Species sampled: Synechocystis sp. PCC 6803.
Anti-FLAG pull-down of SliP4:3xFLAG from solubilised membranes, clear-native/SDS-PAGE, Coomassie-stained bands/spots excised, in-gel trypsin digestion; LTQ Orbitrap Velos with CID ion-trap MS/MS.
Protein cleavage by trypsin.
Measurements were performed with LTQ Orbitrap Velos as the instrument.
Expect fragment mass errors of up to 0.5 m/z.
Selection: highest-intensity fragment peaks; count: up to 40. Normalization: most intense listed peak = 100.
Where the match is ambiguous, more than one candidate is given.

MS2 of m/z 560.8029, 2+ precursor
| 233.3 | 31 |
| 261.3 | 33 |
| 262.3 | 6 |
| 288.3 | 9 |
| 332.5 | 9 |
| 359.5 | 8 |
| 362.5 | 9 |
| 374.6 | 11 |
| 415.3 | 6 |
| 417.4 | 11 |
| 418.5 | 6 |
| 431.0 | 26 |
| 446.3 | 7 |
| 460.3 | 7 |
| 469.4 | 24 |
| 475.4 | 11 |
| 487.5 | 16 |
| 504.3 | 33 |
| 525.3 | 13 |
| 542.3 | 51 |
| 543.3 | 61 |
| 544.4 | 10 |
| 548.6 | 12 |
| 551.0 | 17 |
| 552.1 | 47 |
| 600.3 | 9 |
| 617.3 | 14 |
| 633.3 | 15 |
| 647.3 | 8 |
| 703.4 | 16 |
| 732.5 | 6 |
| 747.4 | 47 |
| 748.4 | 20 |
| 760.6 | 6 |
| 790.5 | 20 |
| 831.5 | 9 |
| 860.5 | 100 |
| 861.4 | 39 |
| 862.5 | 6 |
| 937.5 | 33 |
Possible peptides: {"FLLNESELR": "99%"}
Elemental formula: C50H81N13O16 | Calculated monoisotopic mass: 1119.5924 Da | Error: -1.0 ppm | Share of listed intensity explained: 57% | Bond coverage: 7 of 8 | Taxon: Synechocystis sp. | Precursor neutral mass: 1119.591 Da
Fragment matches: 288.3: y2, 417.4: y3, 504.3: y4, 633.3: y5, 747.4: y6, 860.5: y7, 431.0: y7++, 487.5: y8++, 261.3: b2, 617.3: b5, 600.3: b5-NH3, 233.3: a2, 460.3: a4, 374.6: y6++ or b3, 552.1: precursor-H2O++, 748.4: y6 isotope, 861.4: y7 isotope